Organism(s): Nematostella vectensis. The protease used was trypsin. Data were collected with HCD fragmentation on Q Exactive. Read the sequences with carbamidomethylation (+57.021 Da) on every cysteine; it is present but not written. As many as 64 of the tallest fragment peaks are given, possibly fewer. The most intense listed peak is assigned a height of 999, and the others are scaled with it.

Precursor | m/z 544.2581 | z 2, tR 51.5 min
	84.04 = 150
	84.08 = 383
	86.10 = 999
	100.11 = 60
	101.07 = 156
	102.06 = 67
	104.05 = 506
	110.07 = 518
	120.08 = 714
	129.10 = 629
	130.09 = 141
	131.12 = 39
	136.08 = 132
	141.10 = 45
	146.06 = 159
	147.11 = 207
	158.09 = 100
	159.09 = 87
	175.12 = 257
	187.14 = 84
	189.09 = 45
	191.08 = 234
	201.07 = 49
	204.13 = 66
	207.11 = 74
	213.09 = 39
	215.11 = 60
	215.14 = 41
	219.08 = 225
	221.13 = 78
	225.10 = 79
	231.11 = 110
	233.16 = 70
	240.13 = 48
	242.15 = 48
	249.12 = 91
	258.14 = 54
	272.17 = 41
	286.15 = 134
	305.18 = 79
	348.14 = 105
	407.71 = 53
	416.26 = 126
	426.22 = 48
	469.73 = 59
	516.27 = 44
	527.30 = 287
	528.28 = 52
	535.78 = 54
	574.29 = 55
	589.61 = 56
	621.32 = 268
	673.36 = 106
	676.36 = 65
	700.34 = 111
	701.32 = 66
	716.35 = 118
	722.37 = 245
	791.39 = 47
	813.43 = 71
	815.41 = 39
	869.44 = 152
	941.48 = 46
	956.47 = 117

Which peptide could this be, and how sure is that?
MSFTGSTATGK, 99%

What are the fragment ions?
120.08  imm F
129.10  y1-H2O
104.05  imm M
84.08  imm K-NH3
621.32  y7
722.37  y8
191.08  a2
219.08  b2
147.11  y1
869.44  y9
130.09  y1-NH3
956.47  y10
348.14  b3-H2O
305.18  y3
204.13  y2
469.73  y10-H2O(2+)
201.07  b2-H2O
426.22  y9-H2O(2+)